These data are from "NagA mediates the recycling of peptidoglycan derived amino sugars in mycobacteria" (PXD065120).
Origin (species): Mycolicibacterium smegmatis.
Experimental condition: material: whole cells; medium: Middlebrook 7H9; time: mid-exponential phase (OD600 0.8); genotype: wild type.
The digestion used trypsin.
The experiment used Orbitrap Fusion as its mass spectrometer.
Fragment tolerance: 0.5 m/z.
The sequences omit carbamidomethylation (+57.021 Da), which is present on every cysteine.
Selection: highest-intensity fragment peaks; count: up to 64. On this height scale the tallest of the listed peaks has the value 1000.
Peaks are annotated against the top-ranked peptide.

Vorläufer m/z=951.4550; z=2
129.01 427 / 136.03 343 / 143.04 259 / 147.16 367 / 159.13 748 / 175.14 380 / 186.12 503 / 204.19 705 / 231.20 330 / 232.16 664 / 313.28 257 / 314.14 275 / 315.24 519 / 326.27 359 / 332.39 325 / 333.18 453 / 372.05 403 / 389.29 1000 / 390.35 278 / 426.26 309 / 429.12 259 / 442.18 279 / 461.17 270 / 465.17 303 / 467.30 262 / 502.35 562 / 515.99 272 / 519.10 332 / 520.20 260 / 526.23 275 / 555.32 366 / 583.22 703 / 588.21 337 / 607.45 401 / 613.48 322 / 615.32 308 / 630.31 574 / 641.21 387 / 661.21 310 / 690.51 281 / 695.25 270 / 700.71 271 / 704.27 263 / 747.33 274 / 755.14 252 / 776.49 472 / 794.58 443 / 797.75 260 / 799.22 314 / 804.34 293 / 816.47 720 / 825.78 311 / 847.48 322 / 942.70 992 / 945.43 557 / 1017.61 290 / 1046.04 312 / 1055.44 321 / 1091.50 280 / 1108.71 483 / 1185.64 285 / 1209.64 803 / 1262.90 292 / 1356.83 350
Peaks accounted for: 147.16 is y1 +K, 204.19 is y2 +G, 332.39 is y3 +Q, 389.29 is y4 +G, 502.35 is y5 +L, 630.31 is y6 +Q, 816.47 is y8 +GE, 945.43 is y9 +E, 1108.71 is y10 +Y, 1209.64 is y11 +T, 1356.83 is y12 +F, 314.14 is y3-H2O, 1091.50 is y10-NH3, 776.49 is b7-H2O, 942.70 is precursor-H2O++, 136.03 is Imm-Y, 159.13 is Imm-W, 390.35 is y4 iso1
Potential peptides:
1. KSGSWFTYEGEQLGQGK | 99%
Modifications: none | Elemental formula: C85H124N22O28 | Calculated monoisotopic mass: 1900.8955 Da | Precursor mass error: -0.0 ppm | Intensity explained: 39% | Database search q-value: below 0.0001 | Protein: Protein RecA (recA, Q59560) | Position in protein: 288-304 | Measured neutral mass: 1900.895 Da